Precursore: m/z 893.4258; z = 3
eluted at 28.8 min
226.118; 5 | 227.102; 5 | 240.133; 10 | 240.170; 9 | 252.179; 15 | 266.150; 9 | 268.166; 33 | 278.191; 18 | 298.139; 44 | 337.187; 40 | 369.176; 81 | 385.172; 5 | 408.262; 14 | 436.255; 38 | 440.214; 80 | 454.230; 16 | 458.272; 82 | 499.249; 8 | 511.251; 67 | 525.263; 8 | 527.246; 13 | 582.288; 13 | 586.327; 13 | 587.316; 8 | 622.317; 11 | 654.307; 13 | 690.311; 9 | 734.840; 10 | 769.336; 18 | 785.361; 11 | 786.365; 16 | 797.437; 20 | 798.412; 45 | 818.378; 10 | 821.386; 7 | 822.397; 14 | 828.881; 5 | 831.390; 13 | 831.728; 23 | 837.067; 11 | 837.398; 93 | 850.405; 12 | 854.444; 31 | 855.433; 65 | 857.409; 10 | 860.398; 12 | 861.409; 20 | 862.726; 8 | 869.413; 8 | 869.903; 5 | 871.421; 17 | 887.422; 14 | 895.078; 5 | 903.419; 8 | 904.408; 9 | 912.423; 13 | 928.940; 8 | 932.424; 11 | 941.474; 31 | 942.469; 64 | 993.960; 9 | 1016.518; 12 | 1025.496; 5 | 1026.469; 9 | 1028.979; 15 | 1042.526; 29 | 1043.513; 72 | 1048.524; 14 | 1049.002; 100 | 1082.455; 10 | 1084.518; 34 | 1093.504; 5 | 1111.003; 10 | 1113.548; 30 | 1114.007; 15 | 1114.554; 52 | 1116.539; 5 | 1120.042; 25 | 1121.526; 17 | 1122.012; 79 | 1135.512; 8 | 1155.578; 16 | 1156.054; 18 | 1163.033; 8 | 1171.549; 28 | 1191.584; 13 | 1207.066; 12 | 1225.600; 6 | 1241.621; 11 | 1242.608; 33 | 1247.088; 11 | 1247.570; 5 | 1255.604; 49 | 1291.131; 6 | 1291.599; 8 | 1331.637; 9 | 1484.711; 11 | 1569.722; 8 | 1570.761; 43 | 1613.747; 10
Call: PAPAVGEAEDKENQQATSGPN(deam)QPSVR (confidence 60%); else PAPAVGEAEDKENQQATSGPNQ(deam)PSVR (confidence 40%)
Localization is not certain.
Measured neutral mass: 2677.256 Da
Labelled peaks (top candidate):
- y4+, 458.272
- y5+ +Q, 586.327
- y7+ +PN(deam), 798.412
- y8+ +G, 855.433
- y9+ +S, 942.469
- y10+ +T, 1043.513
- y11+ +A, 1114.554
- y12+ +Q, 1242.608
- y14+ +NQ, 1484.711
- y15+ +E, 1613.747
- y16++ +K, 871.421
- y17++ +D, 928.940
- y19++ +AE, 1028.979
- y20++ +E, 1093.504
- y21++ +G, 1122.012
- y22++ +V, 1171.549
- y23++ +A, 1207.066
- y24++ +P, 1255.604
- y24+++, 837.398
- b3+ +PAP, 266.150
- b4+ +A, 337.187
- b5+ +V, 436.255
- b7+ +GE, 622.317
- b9+ +AE, 822.397
- b16++, 818.378
- b18++ +TS, 912.423
- b22++, 1111.003
- y10-H2O+, 1025.496
- y22-NH3++, 1163.033
- y24-NH3++, 1247.088
- b17-NH3++, 860.398
- b18-H2O++, 903.419
- b19-NH3++, 932.424
- a5+, 408.262
- precursor-H2O+++, 887.422
- QP internal, 226.118
- APA internal, 240.133
- PAV internal, 268.166
- PAVGE internal, 454.230
- PAVGEA internal, 525.263

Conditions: Sample organism: Homo sapiens. Conditions of this sample: material: cell lysate; treatment: SPROX oxidation in chemical denaturant. The protein sample was treated with trypsin for digestion. Peptides were fragmented with HCD.